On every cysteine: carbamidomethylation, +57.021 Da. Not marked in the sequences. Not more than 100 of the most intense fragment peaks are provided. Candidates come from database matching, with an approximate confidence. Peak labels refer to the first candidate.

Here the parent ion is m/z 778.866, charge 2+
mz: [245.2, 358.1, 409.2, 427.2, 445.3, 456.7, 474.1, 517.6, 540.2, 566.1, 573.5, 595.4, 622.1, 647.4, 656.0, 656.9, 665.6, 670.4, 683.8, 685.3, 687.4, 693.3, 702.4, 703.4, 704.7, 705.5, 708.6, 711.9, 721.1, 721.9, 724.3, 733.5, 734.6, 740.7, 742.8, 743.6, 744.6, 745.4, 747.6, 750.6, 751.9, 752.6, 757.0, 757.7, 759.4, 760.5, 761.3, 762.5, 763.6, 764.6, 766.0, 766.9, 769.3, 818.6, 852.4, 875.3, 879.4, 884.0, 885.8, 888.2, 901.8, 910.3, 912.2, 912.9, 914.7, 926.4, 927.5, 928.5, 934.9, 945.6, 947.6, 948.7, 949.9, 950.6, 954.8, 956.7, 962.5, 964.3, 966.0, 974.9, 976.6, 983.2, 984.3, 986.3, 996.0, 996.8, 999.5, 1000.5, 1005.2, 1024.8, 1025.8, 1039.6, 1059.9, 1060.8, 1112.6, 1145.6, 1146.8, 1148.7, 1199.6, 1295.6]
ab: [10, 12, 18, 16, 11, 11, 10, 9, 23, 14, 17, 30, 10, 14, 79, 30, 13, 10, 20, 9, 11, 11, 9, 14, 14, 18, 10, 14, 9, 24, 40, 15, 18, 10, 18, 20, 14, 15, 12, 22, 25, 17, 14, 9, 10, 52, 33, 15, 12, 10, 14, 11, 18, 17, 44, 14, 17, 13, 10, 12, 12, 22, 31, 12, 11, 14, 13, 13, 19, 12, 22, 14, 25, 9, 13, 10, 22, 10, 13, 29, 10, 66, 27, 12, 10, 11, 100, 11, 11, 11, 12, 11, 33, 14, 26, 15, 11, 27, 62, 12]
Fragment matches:
409.2	y3 +FDK
595.4	y4 +W
724.3	y5 +E
852.4	y6 +Q
999.5	y7 +F
1112.6	y8 +L
1199.6	y9 +S
245.2	b2 +DE
358.1	b3 +I
445.3	b4 +S
705.5	b6 +LF
962.5	b8 +QE
1148.7	b9 +W
1295.6	b10 +F
687.4	b6-H2O
1000.5	y7 13C
Call: DEISLFQEWFDK
Est. probability: 99%
Calculated mass: 1555.7195 Da | Protein: Uncharacterized protein YobJ (yobJ, O34774) | Taxon: Bacillus subtilis

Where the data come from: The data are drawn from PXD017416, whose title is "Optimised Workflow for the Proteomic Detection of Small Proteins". Sample from Bacillus subtilis subsp. subtilis str. 168. Experimental condition: strain: 168 trp+; material: cells (intracellular proteins); extract: Lys-C digest; method: LTQ Orbitrap Elite, CID. Fragmentation mode: CID. Fragment m/z values are accurate only to about 0.5.